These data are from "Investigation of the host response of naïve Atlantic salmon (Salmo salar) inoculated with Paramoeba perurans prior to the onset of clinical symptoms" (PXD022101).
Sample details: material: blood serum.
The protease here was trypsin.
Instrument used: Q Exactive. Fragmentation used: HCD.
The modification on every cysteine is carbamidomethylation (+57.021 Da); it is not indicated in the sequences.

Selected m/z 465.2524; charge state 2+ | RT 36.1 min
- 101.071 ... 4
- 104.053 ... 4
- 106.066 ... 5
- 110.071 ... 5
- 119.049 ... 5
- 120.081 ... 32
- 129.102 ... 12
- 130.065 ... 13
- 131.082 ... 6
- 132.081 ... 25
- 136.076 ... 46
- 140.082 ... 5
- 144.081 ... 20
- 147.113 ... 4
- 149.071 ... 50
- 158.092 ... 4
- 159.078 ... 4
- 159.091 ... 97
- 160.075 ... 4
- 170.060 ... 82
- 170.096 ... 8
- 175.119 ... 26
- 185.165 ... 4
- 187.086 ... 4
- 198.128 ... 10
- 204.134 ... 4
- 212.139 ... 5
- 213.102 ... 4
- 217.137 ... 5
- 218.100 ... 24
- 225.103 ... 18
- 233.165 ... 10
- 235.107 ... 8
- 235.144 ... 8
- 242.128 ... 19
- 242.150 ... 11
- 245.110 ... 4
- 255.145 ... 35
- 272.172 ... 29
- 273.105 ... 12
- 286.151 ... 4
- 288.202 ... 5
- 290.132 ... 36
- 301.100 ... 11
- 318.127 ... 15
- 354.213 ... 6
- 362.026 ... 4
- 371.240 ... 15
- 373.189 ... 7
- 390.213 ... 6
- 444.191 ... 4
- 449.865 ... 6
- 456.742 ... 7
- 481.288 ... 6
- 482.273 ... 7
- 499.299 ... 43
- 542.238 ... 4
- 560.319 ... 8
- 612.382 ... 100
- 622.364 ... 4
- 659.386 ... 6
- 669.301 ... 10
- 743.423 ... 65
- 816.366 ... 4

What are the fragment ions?
101.071 imm. Q, 104.053 imm. M, 158.092 y(1)-NH3, 159.091 imm. W, 175.119 y(1), 242.150 IQ internal, 255.145 y(2)-NH3, 272.172 y(2), 290.132 a(2), 318.127 b(2), 354.213 y(3)-NH3, 371.240 y(3), 373.189 MIQ internal, 456.742 prec-NH3 2+, 481.288 y(4)-H2O, 482.273 y(4)-NH3, 499.299 y(4), 542.238 b(4)-NH3, 612.382 y(5), 743.423 y(6)

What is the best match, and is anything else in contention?
WMIQVPR
Probability correct: 99%
Next best: -

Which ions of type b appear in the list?
b2.

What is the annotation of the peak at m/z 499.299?
m/z 499.299 = y(4); the last 4 residues (QVPR), charge 1+.

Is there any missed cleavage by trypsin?
None.